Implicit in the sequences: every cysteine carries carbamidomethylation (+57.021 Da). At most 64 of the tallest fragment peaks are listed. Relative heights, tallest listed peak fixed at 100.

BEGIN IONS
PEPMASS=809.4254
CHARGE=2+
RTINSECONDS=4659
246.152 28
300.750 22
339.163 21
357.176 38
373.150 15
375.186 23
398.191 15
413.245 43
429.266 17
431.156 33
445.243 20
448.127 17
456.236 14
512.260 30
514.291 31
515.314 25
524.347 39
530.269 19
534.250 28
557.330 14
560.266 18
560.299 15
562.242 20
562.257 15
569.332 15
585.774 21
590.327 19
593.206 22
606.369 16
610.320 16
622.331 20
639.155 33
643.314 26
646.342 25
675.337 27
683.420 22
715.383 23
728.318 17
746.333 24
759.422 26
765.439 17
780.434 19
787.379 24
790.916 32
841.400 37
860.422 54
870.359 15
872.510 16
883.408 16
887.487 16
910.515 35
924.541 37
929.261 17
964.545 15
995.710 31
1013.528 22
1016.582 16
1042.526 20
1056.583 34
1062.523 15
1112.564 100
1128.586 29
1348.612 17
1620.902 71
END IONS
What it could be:
  FDGELPSILSALEVQ 0.85
  something unlisted 0.15
Elemental formula: C73H116N16O25
Theoretical neutral mass: 1616.8298 Da
Precursor mass error: +4.0 ppm
Bonds covered: 5 of 14
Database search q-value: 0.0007
Neutral mass: 1616.836 Da
Termini: one end was not made by the enzyme
Fragment assignments: 357.176 y3-H2O | 375.186 y3 | 431.156 b4-H2O | 534.250 a5 | 562.257 b5 | 646.342 y6 | 728.318 b7-H2O | 746.333 b7 | 759.422 y7 | 841.400 b8-H2O | 872.510 y8 | 1056.583 y10 | 1112.564 b11-H2O

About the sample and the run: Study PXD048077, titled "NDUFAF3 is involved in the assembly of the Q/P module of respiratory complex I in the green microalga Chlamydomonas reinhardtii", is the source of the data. Source species: Chlamydomonas reinhardtii. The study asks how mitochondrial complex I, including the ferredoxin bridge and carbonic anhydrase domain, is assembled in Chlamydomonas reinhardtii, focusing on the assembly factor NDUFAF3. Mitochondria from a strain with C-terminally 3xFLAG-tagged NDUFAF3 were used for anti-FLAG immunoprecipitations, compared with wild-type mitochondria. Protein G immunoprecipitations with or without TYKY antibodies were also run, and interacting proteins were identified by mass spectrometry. Digestion protease: trypsin. MS instrument: Q Exactive.